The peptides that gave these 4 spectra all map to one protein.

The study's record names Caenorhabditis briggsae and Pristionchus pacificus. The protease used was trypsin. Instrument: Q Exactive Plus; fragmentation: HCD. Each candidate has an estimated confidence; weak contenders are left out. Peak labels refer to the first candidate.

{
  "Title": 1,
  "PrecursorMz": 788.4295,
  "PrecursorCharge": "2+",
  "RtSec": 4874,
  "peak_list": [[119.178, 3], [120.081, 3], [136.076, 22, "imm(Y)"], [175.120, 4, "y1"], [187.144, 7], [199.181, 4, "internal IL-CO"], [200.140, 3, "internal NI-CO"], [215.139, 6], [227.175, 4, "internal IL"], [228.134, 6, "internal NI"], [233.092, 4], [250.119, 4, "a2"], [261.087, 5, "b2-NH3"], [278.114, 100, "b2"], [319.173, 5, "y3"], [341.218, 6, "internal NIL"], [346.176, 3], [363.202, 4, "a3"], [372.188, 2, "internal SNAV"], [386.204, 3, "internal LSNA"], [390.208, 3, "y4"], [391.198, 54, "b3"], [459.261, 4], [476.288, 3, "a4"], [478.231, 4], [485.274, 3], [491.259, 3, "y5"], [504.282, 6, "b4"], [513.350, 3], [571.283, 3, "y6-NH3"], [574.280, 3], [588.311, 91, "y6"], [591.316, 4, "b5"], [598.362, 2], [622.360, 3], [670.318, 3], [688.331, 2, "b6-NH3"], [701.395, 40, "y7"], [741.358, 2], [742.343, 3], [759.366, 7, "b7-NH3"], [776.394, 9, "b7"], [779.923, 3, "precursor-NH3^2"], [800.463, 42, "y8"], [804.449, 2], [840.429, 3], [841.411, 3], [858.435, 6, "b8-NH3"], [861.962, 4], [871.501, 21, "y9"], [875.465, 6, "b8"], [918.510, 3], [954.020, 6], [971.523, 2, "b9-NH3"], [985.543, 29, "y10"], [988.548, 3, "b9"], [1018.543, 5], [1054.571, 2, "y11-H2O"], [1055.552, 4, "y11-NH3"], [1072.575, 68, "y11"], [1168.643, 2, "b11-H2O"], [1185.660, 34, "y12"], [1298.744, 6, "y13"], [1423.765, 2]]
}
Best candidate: YNILSNAVIPTAGSR
Reliability: 99%

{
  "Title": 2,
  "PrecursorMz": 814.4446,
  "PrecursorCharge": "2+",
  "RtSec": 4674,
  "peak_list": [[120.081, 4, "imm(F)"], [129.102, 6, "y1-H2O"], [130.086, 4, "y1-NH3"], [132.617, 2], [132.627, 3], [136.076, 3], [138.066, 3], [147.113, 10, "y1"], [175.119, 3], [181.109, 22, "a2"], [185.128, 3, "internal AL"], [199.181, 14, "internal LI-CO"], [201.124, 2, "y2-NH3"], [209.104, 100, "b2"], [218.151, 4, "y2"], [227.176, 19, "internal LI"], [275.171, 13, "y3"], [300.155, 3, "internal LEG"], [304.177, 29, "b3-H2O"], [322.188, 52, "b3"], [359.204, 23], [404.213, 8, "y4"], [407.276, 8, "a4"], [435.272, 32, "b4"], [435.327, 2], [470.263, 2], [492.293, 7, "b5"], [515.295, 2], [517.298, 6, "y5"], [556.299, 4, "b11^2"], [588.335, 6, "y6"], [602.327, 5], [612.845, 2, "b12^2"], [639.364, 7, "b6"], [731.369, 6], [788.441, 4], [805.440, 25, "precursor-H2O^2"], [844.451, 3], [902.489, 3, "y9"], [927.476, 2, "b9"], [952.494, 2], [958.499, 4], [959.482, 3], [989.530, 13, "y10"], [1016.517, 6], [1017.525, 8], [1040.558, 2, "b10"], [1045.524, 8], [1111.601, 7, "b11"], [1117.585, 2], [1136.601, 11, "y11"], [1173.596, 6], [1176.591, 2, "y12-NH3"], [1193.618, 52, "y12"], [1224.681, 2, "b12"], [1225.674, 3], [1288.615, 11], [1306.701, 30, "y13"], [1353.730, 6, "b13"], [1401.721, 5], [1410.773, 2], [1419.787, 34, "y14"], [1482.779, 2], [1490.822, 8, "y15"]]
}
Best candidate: HALIGFSNSLALEGAK
Reliability: 99%

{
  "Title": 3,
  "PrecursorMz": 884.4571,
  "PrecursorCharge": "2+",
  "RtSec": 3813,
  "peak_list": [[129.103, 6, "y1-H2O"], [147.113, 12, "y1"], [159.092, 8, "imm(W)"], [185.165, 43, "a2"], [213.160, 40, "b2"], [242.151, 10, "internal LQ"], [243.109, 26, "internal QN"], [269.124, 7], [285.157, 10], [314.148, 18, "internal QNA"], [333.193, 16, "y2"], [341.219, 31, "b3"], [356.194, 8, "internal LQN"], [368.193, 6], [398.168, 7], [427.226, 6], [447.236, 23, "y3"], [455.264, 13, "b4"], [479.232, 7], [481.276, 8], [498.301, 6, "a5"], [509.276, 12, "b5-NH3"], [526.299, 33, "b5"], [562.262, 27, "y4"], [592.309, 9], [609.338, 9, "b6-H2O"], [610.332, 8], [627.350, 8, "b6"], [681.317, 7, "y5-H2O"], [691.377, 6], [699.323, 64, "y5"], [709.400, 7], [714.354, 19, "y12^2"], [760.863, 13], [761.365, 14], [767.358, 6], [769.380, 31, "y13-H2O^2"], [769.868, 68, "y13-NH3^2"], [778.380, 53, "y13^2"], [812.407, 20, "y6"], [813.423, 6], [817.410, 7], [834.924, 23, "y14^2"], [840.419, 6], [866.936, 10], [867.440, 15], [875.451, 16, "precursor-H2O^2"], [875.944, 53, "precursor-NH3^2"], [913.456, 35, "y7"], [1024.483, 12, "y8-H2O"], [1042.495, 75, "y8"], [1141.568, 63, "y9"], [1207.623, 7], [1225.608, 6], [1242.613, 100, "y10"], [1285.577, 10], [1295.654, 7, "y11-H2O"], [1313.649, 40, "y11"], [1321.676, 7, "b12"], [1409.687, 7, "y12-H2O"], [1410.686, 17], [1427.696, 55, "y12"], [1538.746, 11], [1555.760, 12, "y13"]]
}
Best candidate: VLQNATVETIHDNWK
Reliability: 99%

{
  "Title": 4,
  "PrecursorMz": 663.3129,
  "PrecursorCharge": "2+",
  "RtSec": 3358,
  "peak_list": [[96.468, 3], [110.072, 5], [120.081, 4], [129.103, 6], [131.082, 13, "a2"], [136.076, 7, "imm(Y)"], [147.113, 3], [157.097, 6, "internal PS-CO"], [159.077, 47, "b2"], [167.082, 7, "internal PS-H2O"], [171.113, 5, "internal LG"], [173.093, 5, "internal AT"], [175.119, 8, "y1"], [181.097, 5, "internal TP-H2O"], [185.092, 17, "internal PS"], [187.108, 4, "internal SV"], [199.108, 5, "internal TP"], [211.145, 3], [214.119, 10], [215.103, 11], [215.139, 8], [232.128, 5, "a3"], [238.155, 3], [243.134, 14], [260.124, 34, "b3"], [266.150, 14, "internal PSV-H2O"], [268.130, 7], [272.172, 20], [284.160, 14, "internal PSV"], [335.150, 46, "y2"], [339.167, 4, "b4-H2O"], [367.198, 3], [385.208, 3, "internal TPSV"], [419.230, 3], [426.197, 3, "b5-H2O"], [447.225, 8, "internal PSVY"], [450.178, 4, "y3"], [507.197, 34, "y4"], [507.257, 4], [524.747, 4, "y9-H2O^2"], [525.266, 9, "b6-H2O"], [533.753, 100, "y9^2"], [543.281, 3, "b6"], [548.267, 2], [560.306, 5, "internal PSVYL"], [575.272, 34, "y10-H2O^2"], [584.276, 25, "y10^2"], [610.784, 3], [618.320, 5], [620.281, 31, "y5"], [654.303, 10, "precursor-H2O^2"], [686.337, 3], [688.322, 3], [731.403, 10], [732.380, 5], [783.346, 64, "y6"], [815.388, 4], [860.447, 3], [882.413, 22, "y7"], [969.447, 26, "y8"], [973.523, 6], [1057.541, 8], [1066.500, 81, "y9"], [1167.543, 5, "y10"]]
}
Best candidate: SATPSVYLGDC[Carbamidomethyl]R
Reliability: 99%

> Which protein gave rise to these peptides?
Dhs-28 (WBGene00109947, A0A2A6CUM4, Pristionchus pacificus).

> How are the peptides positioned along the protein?
HALIGFSNSLALEGAK (167-182), YNILSNAVIPTAGSR (183-197), VLQNATVETIHDNWK (250-264), SATPSVYLGDCR (365-376).

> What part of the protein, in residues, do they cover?
Coverage 13% (58/434 residues).